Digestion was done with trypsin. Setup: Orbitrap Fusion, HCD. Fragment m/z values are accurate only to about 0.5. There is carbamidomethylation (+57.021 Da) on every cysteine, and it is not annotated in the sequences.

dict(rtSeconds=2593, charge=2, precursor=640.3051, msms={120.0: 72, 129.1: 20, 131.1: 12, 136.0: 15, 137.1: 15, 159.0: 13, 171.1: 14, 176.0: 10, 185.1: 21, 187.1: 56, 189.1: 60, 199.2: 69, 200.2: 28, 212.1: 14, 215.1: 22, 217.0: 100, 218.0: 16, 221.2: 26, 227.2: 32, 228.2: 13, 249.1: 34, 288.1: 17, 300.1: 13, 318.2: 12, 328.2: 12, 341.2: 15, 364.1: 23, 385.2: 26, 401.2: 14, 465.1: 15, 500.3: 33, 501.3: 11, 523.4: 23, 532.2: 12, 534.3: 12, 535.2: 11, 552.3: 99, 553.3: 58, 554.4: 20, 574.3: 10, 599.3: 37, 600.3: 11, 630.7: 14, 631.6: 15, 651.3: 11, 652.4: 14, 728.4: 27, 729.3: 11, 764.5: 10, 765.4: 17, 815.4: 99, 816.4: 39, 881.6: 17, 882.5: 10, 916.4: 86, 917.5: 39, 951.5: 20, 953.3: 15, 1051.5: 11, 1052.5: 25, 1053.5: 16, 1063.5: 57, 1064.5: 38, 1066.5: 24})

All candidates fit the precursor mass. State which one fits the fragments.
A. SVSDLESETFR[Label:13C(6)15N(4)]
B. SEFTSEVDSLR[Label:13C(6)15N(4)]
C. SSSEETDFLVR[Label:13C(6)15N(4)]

Chosen: B (SEFTSEVDSLR[Label:13C(6)15N(4)]).

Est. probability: 99%
Fragment annotation:
Imm-F 120.0
y1 185.1
a2 189.1
b2 217.0
y5++ 300.1
b3 364.1
y3 385.2
b4 465.1
y4 500.3
y4 isotope 501.3
y9++ 532.2
b5 552.3
y5 599.3
y5 isotope 600.3
p-H2O++ 631.6
y6 728.4
y6 isotope 729.3
y7 815.4
y7 isotope 816.4
y8 916.4
y8 isotope 917.5
y9 1063.5
y9 isotope 1064.5